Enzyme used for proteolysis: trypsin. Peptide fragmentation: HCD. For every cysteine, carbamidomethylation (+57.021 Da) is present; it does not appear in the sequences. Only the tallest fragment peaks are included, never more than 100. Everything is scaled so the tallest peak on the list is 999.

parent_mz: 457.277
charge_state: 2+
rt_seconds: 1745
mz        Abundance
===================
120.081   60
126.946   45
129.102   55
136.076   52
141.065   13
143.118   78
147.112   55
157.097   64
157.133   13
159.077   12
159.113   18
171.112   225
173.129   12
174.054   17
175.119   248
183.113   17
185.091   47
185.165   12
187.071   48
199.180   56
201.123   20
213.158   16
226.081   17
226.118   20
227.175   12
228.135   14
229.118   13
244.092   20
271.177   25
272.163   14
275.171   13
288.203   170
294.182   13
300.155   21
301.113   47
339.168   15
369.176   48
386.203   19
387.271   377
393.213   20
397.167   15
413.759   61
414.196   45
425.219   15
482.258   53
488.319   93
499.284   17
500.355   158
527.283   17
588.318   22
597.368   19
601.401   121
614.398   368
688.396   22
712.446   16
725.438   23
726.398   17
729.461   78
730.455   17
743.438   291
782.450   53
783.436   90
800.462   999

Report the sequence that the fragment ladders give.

Converting the precursor at m/z 457.277 (2+) to neutral mass gives 912.539 Da.

Take water plus a proton (19.018) as the start and read the y series from the C-terminus:
y1 175.119: +156.101 = R
y2 288.203: +113.084 = L/I
y3 387.271: +99.068 = V
y4 500.355: +113.084 = L/I
y5 614.398: +114.043 = N
y6 743.438: +129.040 = E
y7 800.462: +57.024 = G
Last y -> MH+ (whole peptide): 113.08 = L/I

b ions read from the N-terminal end; the starting point is a proton (1.007):
b2 171.112: +170.105 = a gap (could be A + V, or G + L/I, in either order)
b3 300.155: +129.043 = E
b4 414.196: +114.041 = N
b5 527.283: +113.087 = L/I
Difference between MH+ less water and the last b ion: 368.25 = residues not identified by this step

The peptide LGENIVIR is the match, with a theoretical mass of 912.539 Da. The steps do not tell L from I, so the letters chosen there are not shown by the ladders.

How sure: confident
Marked peaks:
y1	175.119
y2	288.203
y3	387.271
y4	500.355
y5	614.398
y6	743.438
y7	800.462
b2	171.112
b3	300.155
b4	414.196
b5	527.283
y2-NH3	271.177
y5-NH3	597.368
y7-H2O	782.450
y7-NH3	783.436
b4-NH3	397.167
a2	143.118
a3	272.163
a4	386.203
a5	499.284
internal GE-CO	159.077
internal IV-CO	185.165
internal GE	187.071
internal IV	213.158
internal EN-H2O	226.081
internal NI	228.135
internal EN	244.092
internal GEN	301.113